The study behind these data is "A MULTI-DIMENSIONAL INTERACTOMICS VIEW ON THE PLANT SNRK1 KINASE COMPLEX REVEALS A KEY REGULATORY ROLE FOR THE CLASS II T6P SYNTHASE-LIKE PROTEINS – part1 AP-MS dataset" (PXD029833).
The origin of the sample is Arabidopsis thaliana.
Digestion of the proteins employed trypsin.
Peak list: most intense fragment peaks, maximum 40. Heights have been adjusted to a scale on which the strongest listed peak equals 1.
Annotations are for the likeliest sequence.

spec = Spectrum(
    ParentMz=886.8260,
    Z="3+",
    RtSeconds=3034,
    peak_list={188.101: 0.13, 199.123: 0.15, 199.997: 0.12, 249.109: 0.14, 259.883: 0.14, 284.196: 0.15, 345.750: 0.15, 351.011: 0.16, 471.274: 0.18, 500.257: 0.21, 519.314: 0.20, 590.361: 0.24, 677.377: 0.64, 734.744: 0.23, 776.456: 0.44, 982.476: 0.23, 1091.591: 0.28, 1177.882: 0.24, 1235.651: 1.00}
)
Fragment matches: 519.314: y5; 590.361: y6; 677.377: y7; 776.456: y8; 1091.591: y11; 1235.651: y13; 284.196: b3
Ranked matches:
* LGIATALTEALQAGIGSDSLVSASTALK (0.90)
PTMs: none
Chemical formula: C115H200N30O41
Monoisotopic mass: 2657.4487 Da
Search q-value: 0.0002
Precursor neutral mass: 2657.456 Da